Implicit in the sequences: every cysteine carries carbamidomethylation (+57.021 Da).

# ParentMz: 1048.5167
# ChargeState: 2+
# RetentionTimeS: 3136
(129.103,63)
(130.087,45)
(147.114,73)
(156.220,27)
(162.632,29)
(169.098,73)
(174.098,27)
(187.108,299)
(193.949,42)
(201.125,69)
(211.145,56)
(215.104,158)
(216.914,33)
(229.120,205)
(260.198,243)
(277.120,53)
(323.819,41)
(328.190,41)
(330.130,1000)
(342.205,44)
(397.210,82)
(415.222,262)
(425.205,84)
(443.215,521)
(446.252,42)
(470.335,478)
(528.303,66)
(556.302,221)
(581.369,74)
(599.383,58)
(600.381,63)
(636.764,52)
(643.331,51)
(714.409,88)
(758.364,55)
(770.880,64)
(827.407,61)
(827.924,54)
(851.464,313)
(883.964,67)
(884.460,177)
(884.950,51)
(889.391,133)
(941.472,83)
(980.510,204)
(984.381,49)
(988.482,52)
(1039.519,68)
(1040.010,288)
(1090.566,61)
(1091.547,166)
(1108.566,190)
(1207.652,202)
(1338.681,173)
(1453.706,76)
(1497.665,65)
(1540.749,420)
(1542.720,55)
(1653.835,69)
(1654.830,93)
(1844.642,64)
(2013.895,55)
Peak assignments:
y1 +K 147.114
y2 +L 260.198
y4 +PI 470.335
y5 +E 599.383
y6 +D 714.409
y7 +H 851.464
y8 +E 980.510
y9 +Q 1108.566
y10 +V 1207.652
y11 +M 1338.681
y12 +D 1453.706
y13 +S 1540.749
y13(2+) 770.880
y14 +L 1653.835
y14(2+) 827.407
y15(2+) +L 883.964
y16(2+) +D 941.472
b2 +N[Deamidated]V 215.104
b3 +D 330.130
b4 +L 443.215
b5 +L 556.302
b6 +S 643.331
b7 +D 758.364
b8 +M 889.391
b9 +V 988.482
b13 1497.665
y1-H2O 129.103
y1-NH3 130.087
y5-H2O 581.369
y9-H2O 1090.566
y9-NH3 1091.547
b4-H2O 425.205
a2 187.108
a4 415.222
a5 528.303
prec-H2O(2+) 1039.519
prec-NH3(2+) 1040.010
LS internal 201.125
PI internal 211.145
DL internal 229.120
VDL internal 328.190
DLL internal 342.205
y14 13C 1654.830
Peptide candidates:
1. N[Deamidated]VDLLSDMVQEHDEPILK, probability 0.99
Modified residues: deamidation on N1 | Chemical formula: C90H146N22O33S | Share of listed intensity explained: 87% | Bond coverage: 15 of 17 | Organism: Homo sapiens | Residues the ladder does not order: N1-V2, P15-I16

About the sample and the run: Organism of origin: Homo sapiens. Protease for the digest: trypsin. Fragmentation type: HCD.